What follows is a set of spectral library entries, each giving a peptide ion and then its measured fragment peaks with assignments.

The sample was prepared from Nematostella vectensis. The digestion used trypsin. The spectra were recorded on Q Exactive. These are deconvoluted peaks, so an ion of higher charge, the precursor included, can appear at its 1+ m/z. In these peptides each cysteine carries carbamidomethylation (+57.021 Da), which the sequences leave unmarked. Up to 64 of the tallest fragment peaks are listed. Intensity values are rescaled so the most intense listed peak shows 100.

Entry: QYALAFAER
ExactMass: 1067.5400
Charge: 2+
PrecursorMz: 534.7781
83.0611=2.6
84.0450=9.1 [imm E-18]
84.0813=12.3
86.0970=100.0 [imm L/I]
101.0712=5.9 [a1]
102.0554=5.1 [imm E]
110.0715=25.8
120.0811=17.6 [imm F]
129.1027=12.8
130.0867=2.2
136.0754=11.4 [imm Y]
143.1178=2.8
147.1127=6.1
157.1338=7.9 [int(AL-28)]
159.0916=2.3
166.0612=15.2
175.1192=23.7 [y1]
185.1285=12.3 [int(AL)]
185.1650=2.5
193.0973=2.2
195.0879=2.2
200.1396=5.4
203.1182=7.1
221.1286=2.9
223.1552=6.4
228.1346=16.2
234.1239=5.9
246.1234=22.0
247.1069=10.9
251.1215=15.4
251.1503=26.2
262.1497=9.8
264.1337=14.8 [a2]
274.1188=12.8 [b2-18]
279.1163=14.4
291.1663=7.7
292.1285=4.9 [b2]
294.1556=2.5
335.1496=12.6
341.2172=2.4
345.1545=7.0 [b3-18]
346.1399=6.9 [b3-17]
363.1654=6.2 [b3]
364.2353=4.8
375.1990=9.5 [y3]
406.1945=2.8
459.2266=5.4 [b4-17]
478.2784=7.8
496.6143=4.2
505.2628=2.8
522.2672=27.8 [y4]
591.3612=7.0
593.3029=44.3 [y5]
642.3230=2.3
676.4144=34.6
699.3414=12.1
706.3857=15.2 [y6]
777.4226=36.6 [y7]
784.3651=2.0
789.4957=6.4
812.4244=6.6
911.4869=4.7
940.4835=2.6 [y8]
1050.5358=41.8
$$$$
Probability: 99%

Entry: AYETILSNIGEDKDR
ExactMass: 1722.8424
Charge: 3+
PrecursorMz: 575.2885
120.0809=23.7
127.0866=16.3
129.1024=16.5
130.0865=9.6
133.0433=10.2
136.0757=100.0 [imm Y]
147.1133=24.5
155.0819=4.8
175.1192=15.1 [y1]
187.1440=18.7
191.0847=57.0
199.1805=4.4
202.0818=4.4
203.1180=27.3
204.1344=5.8
207.1127=85.2 [a2]
213.0873=10.4
215.1391=12.3
219.0794=22.0
226.1185=4.4
231.0978=10.3
235.1080=27.2 [b2]
251.1206=26.0
262.1402=30.2
279.1164=4.3
305.6862=5.0
315.1120=6.1
315.1642=4.2 [int(LSN)]
326.1712=11.8 [int(ETI-18)]
331.1422=9.4
344.1807=4.1 [int(ETI)]
359.1391=4.1
375.2239=29.1
379.1095=15.6
412.1646=6.0
418.2404=6.3 [y3]
450.1517=4.2
466.2676=5.8
474.2351=5.3
488.3079=23.0
533.2676=3.9 [y4]
598.3021=4.4
601.3911=33.7
610.3668=14.6
659.8609=12.1
700.4601=21.5
719.3300=53.9 [y6]
745.3767=17.0 [y13(2+)]
771.4940=37.5
789.9043=4.2
832.4175=12.1 [y7]
931.5287=62.1
946.4474=5.5 [y8]
947.4692=5.3
1002.5647=6.4
1012.5507=26.4
1016.4626=4.0 [y9-17]
1033.4904=67.4 [y9]
1085.6049=56.8
1146.5778=69.2 [y10]
1259.6532=8.6 [y11]
1360.7036=26.0 [y12]
1447.7540=39.7
1471.7417=11.6 [y13-18]
$$$$
Probability: 99%

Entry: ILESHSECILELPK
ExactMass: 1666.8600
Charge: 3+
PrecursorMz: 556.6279
115.0866=6.5
120.0809=34.4
129.1023=57.9 [y1-18]
130.0858=14.7 [y1-17]
136.0760=36.3
147.1125=25.3 [y1]
167.0820=23.0
169.0977=6.8
173.1285=15.8
175.1186=30.3
183.1491=31.3
199.1803=91.7 [a2]
201.1228=19.0
216.0959=5.2
225.0988=6.4 [int(SH)]
226.1545=20.5 [y2-18]
227.1750=22.0 [b2]
233.1646=6.5
243.1340=7.6 [int(LE)]
244.1657=95.3 [y2]
249.1598=7.2
253.6398=7.6
338.1831=7.0
354.1386=7.6 [int(ESH)]
357.2501=22.4 [y3]
369.2256=23.1
409.2153=5.7
432.2836=5.3
462.2383=5.3
486.2923=5.4 [y4]
506.2721=100.0
599.3718=5.4 [y5]
611.3230=12.3
636.3353=6.7
637.3140=18.7
642.3532=6.8
648.3167=7.4 [y11-17(2+)]
651.3237=6.0
668.3473=51.1
685.3389=27.6
703.3592=14.7
707.3732=14.2
708.3519=24.2
731.4277=51.5
768.8879=7.1 [y13-18(2+)]
779.3878=8.2
843.3263=5.9
844.5040=12.9
850.4272=8.1
866.4193=6.5
867.4335=25.5
882.4442=13.0
886.4693=5.6
941.5677=33.4
956.4087=22.5 [b8]
1085.4479=6.4
1088.5594=19.5 [y9]
1111.6384=13.9
1198.5474=19.1
1225.6284=46.2 [y10]
1312.6567=31.8 [y11]
1423.6857=51.5 [y12-18]
1441.6971=58.3 [y12]
1554.7780=94.4 [y13]
$$$$
Probability: 99%

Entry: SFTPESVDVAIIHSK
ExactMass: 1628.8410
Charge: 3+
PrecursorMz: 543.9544
120.0811=86.3 [imm F]
129.1024=36.0 [y1-18]
130.0653=18.3
130.0862=9.3 [y1-17]
136.0758=39.8
143.1178=6.0 [int(VA-28)]
147.1128=13.5 [y1]
157.0972=6.2
157.1337=12.9 [int(AI-28)]
159.0916=13.8
162.0913=5.4
171.1129=7.7 [int(VA)]
175.1192=12.5
185.1289=10.5 [int(AI)]
185.1648=5.9
199.1077=21.0 [int(TP)]
199.1804=5.8
200.1392=6.8
207.1127=100.0 [a2]
225.0984=7.0 [int(HS)]
227.1031=21.5 [int(PE)]
228.1342=6.4
233.1650=60.0
234.1447=9.5 [y2]
235.1077=38.4 [b2]
249.1224=5.3 [int(FT)]
251.1500=6.4 [int(IH)]
261.1599=55.0
290.1496=8.3
314.1351=11.1 [int(PES)]
336.1552=7.5 [b3]
353.1908=5.9 [y3-18]
357.2491=17.2
371.2028=26.1 [y3]
374.2443=9.0
386.2403=19.7
470.2274=6.6
473.2745=14.3
484.2886=16.4 [y4]
527.7394=6.8
528.2321=14.4 [int(PESVD)]
538.2751=6.9 [prec-17(3+)]
547.3109=5.4
572.3417=12.1
582.8350=8.2
597.3726=22.9 [y5]
616.3176=5.6
643.3779=34.0
663.3452=6.2
668.4207=20.8
669.4117=10.7
698.3845=9.0
698.8710=8.4
714.4147=38.9
740.3445=12.1
754.4070=6.3
767.4768=10.1 [y7]
827.4991=40.8
845.3632=5.3 [b8-18]
882.5013=21.2 [y8]
1068.6039=18.8 [y10]
1167.5543=10.1
1275.6880=21.5
1294.6984=30.9 [y12]
$$$$
Probability: 99%

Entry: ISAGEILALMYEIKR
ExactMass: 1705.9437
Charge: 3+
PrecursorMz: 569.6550
120.0810=57.1
126.7198=6.8
129.1022=17.8
130.0653=8.8
131.0822=8.4
132.0806=8.7
136.0757=77.4 [imm Y]
147.1132=7.8
159.0793=7.5
159.0915=56.2
169.0976=7.1
173.1288=49.0 [a2]
173.3589=6.9
175.1187=33.1 [y1]
179.4620=8.8
179.9118=6.4
183.1131=13.5 [b2-18]
184.0735=28.9
187.0717=13.5 [int(GE)]
187.1437=31.1
199.1808=33.2 [int(IL-28)]
201.1237=40.0 [b2]
215.1386=14.8
227.1752=10.1 [int(IL)]
235.1208=10.6
244.1084=8.1
254.1497=9.9 [b3-18]
258.1075=28.0 [int(AGE)]
300.1562=34.5 [int(GEI)]
311.0389=7.6
311.1742=7.9 [b4-18]
345.1419=11.6 [int(SAGE)]
353.2237=7.2
355.1943=11.4
371.1923=12.6 [int(AGEI)]
405.3903=7.1
413.2459=9.3
445.7115=8.3
458.2267=8.7 [b5]
512.2845=10.0 [y8(2+)]
544.2845=12.1
545.3354=7.8 [y4]
680.0787=8.2
708.4031=46.4 [y5]
714.3839=9.1
737.3760=10.2
753.9097=8.3 [y13(2+)]
797.4301=18.6 [y14(2+)]
809.4465=13.7
811.4497=10.6
839.4451=69.0 [y6]
952.5295=57.7 [y7]
1023.5630=100.0 [y8]
1123.8638=8.7
1136.6447=70.0 [y9]
$$$$
Probability: 99%